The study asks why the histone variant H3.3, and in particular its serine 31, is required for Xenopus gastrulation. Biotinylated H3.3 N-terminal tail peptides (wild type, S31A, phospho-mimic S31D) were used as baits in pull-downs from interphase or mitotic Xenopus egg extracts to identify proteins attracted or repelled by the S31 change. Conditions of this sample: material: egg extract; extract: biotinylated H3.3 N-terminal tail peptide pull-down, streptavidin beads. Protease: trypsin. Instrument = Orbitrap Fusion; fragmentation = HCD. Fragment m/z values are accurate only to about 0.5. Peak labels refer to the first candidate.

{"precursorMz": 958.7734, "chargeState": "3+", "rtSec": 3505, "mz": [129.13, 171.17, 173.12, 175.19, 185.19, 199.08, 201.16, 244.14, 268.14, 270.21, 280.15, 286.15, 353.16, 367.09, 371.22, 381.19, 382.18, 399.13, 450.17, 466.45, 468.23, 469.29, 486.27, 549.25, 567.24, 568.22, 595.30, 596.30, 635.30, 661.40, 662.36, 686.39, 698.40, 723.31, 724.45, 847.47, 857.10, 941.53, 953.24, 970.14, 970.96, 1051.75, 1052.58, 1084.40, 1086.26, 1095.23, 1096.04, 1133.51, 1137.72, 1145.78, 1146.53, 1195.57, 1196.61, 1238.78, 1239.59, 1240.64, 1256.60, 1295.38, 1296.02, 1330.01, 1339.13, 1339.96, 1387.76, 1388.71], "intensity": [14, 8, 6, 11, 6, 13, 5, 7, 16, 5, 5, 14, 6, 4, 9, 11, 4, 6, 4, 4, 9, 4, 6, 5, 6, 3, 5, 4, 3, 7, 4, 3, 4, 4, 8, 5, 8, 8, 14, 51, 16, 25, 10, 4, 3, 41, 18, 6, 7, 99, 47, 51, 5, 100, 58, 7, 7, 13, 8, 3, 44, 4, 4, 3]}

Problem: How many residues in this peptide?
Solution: Number of residues: 24.

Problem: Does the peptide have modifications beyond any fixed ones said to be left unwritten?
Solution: Negative.

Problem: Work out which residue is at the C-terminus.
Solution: The residue is arginine (R).

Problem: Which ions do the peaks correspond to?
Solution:
ion	m/z
y1 +R	175.19
y5	661.40
y10²⁺	698.40
y13²⁺ +TSE	857.10
y15²⁺ +PE	970.14
y16²⁺ +Y	1051.75
y17²⁺ +S	1095.23
y18²⁺ +T	1145.78
y20²⁺ +SV	1238.78
y21²⁺ +I	1295.38
b2 +TP	199.08
b3 +S	286.15
b4 +I	399.13
b5 +S	486.27
b7 +VT	686.39
b3-H2O	268.14
b4-H2O	381.19
b5-H2O	468.23
b6-H2O	567.24
a2	171.17
a4	371.22
b5-H2O M+1	469.29

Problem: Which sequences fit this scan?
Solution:
  TPSISVTSYPETSEYNWRDEEVER (almost certain, 99%)

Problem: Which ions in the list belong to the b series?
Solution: b2, b3, b4, b5 and b7.

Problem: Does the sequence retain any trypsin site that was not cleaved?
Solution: The count is 1, after R18.

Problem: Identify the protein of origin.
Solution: Valine--tRNA ligase (XELAEV_18039217mg, A0A974C749), residues 1086 to 1109; the same sequence is also encoded elsewhere (other genes: 1).

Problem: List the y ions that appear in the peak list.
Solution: y1, y5, y10, y13, y15, y16, y17, y18, y20 and y21.